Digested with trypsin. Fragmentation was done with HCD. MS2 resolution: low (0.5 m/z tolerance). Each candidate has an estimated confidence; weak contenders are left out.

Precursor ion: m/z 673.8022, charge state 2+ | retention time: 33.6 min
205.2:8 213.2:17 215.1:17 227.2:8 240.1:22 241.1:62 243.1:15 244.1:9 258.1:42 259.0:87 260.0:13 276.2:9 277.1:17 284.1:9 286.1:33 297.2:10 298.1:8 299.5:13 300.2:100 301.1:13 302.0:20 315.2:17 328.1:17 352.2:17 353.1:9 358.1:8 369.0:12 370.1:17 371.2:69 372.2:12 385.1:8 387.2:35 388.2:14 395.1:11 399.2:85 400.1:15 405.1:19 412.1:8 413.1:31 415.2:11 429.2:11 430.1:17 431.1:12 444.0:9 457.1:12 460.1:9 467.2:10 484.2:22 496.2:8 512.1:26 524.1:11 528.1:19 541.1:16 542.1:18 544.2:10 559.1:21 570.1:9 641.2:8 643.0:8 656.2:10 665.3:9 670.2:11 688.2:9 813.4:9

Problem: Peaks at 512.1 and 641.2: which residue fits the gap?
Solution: The gap equals 129.1 and corresponds to glutamate (E), which has a residue mass of 129.0.

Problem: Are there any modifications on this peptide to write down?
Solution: No modifications to list.

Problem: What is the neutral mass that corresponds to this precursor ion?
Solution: Computed: 1345.590 Da. Method: (m/z − 1.00728) × 2.

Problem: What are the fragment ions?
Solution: 277.1 y2+; 405.1 y3+; 300.2 b3+; 399.2 b4+; 512.1 b5+; 641.2 b6+; 813.4 b8+; 387.2 y3-H2O+; 688.2 y6-H2O+; 371.2 a4+; 400.1 b4+ M+1

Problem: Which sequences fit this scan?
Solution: LADVIEDGEQEE
Probability correct: 99%

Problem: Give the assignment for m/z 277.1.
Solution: It is y2+ at m/z 277.1: the last 2 residues (EE), charge 1+.